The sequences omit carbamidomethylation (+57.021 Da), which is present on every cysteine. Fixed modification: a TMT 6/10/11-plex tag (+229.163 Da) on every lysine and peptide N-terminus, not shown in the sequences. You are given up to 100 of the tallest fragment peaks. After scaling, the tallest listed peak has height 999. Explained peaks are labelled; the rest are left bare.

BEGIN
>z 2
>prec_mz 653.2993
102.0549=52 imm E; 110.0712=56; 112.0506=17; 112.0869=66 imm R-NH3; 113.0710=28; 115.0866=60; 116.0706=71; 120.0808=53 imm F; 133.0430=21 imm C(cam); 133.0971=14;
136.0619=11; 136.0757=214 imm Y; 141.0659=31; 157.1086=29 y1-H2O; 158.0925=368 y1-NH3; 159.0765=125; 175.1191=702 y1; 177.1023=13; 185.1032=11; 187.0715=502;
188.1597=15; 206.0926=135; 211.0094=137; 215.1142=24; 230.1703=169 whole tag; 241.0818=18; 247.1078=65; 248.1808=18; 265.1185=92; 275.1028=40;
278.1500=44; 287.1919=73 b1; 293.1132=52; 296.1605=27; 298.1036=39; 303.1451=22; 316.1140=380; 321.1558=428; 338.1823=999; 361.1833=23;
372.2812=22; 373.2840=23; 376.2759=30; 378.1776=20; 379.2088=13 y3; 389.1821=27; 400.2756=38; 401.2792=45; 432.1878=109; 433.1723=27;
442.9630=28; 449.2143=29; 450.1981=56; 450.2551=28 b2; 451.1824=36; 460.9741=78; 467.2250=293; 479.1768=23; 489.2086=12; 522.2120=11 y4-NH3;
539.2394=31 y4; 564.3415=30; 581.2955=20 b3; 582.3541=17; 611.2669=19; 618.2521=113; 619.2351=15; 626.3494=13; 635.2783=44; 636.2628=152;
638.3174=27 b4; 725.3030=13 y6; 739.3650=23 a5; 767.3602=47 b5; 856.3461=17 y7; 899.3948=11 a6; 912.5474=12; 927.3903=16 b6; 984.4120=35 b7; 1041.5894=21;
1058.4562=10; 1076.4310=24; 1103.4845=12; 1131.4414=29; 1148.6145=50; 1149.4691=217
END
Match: GYMGECGFR
Conf.: 99%
Could also be: none in contention
Chemical formula: C53[13C]4H85N14[15N]O16S2
Cleavages seen: 8 of 8
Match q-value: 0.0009
Protein: Alanine aminotransferase 1 (GPT, P24298)
Position in protein: 315-323
Order taken from the database: none

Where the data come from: The sample originates from Homo sapiens. The sample: material: esophageal biopsy; multiplexed: Barrett's esophagus, paired adjacent normal and non-Barrett's control biopsies. The digest was prepared with trypsin. The peptides were measured on Q Exactive HF-X. The peak lists were processed by MaxQuant, which moves fragments of known charge to their 1+ m/z.